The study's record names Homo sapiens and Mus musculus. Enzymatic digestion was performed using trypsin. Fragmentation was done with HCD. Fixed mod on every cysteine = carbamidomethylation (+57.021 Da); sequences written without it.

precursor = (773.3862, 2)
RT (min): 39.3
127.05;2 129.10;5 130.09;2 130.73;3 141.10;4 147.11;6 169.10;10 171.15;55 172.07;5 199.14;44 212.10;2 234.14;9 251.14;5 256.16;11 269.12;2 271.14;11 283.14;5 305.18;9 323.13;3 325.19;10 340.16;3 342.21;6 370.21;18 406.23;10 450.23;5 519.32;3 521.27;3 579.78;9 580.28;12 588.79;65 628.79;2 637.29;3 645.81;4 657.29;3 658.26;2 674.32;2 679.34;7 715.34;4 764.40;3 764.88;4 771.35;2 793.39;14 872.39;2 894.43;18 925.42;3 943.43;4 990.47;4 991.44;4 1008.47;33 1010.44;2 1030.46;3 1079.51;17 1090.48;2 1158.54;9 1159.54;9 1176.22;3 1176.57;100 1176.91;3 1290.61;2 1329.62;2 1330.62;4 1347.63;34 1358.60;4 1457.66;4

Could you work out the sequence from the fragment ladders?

The neutral mass is 1544.758 Da for the 2+ precursor at m/z 773.3862.

In the y series, reading runs from the C-terminus and begins at water plus a proton (19.018):
y1 147.11: +128.09 = K
y2 234.14: +87.03 = S
y3 305.18: +71.04 = A
y4 406.23: +101.05 = T
y5 519.32: +113.09 = L/I
y6 679.34: +160.02 = C(+57.02)
y7 793.39: +114.05 = N
y8 894.43: +101.04 = T
y9 1008.47: +114.04 = N
y10 1079.51: +71.04 = A
y11 1176.57: +97.06 = P
y12 1290.61: +114.04 = N
y13 1347.63: +57.02 = G
MH+ - last y ion: 198.14 = a mass that would fit V + V

We read the b series from the N-terminus, starting from a proton (1.007):
b2 199.14: +198.13 = a mass that would fit V + V
b3 256.16: +57.02 = G
b4 370.21: +114.05 = N

These singly charged ions give only part of the sequence: <198.13>GNPANTNCLTASK. Leu and Ile weigh the same, so both are written L.

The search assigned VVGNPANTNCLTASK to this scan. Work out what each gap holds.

The gap of 198.13 is VV, calculated 198.137.
Calculated mass 1544.762 Da; observed 1544.758 Da.

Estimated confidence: high, 99%
Peak assignments:
129.10: y1-H2O
130.09: y1-NH3
141.10: PA-CO internal
147.11: y1
169.10: PA internal
171.15: a2
172.07: GN internal
199.14: b2
212.10: NP internal
234.14: y2
256.16: b3
269.12: GNP internal
271.14: VGN internal
283.14: NPA internal
305.18: y3
340.16: GNPA internal
342.21: a4
370.21: b4
406.23: y4
450.23: b5-NH3
519.32: y5
521.27: b6-NH3
579.78: y11-H2O(2+)
580.28: y11-NH3(2+)
588.79: y11(2+)
637.29: y12-NH3(2+)
645.81: y12(2+)
658.26: PANTNC internal
674.32: y13(2+)
679.34: y6
715.34: y14-NH3(2+)
764.88: prec-NH3(2+)
793.39: y7
894.43: y8
990.47: y9-H2O
991.44: y9-NH3
1008.47: y9
1010.44: b10-NH3
1079.51: y10
1159.54: y11-NH3
1176.57: y11
1290.61: y12
1329.62: y13-H2O
1330.62: y13-NH3
1347.63: y13